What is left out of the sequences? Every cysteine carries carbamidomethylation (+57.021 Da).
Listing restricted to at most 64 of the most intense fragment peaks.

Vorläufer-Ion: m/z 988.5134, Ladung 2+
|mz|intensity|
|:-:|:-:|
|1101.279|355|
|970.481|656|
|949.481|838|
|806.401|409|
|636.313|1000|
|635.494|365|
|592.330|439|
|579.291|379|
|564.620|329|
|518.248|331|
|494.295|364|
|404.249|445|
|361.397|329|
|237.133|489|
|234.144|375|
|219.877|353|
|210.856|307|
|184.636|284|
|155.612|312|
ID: VHGVLDRGDHANISTGISK - probable, 90%
PTMs: none; Chemical formula: C83H138N28O28; Calculated monoisotopic mass: 1975.0235 Da; Precursor error: -5.7 ppm; Share of listed intensity explained: 52%; Bonds covered: 7 of 18; Protein's organism: Flavobacterium johnsoniae
Ions assigned:
  234.144 y2
  404.249 y4
  592.330 y6
  237.133 b2
  949.481 b9
  579.291 b11 2+
  636.313 b12 2+
  806.401 b16-H2O 2+

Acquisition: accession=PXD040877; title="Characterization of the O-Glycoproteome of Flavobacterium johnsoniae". The sample material stems from Flavobacterium johnsoniae UW101. Conditions of this sample: strain: UW101; material: soluble fraction; extract: SDS-PAGE gel bands, trypsin digest. The digestion used trypsin. Mass spectrometer: Orbitrap Fusion Lumos.